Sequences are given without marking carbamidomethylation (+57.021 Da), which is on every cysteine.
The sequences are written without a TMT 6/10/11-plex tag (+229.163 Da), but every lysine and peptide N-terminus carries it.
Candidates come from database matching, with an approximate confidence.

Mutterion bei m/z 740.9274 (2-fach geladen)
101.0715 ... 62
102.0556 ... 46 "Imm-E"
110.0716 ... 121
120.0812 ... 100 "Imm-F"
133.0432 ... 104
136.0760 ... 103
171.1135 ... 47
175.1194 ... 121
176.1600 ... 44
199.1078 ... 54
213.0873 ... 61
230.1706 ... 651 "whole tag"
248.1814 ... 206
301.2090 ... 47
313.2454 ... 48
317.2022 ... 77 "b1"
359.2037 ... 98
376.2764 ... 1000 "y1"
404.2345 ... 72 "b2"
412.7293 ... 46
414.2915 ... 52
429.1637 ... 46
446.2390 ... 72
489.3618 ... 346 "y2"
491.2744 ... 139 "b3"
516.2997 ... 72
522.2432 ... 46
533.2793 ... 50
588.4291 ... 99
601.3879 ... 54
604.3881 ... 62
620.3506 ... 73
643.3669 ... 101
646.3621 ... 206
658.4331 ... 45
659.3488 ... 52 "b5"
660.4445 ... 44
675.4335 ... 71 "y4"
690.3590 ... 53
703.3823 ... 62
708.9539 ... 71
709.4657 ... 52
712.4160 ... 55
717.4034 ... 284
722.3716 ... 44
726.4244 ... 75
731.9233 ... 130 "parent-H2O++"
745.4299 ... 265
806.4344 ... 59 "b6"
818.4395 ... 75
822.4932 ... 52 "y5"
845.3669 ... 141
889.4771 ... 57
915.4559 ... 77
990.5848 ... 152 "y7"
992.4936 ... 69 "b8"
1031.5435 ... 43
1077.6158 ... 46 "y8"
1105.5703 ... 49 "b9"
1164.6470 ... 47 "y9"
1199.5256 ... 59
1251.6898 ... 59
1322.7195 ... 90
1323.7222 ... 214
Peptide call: SSSPAFGELK 0.99
Molecular formula: C61[13C]8H111N13[15N]2O20 | Bond coverage: 7 of 9 | Cleavage: one end was not made by the enzyme | Residues whose order the peaks leave open: P4-A5, G7-E8

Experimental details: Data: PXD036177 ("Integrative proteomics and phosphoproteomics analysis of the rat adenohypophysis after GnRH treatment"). Derived from Rattus norvegicus. Sample conditions: material: adenohypophysis; multiplexed conditions: negative control and GnRH (gonadorelin) treated. The peptides result from digestion with trypsin. The instrument in this experiment was Q Exactive HF; ions were fragmented by HCD.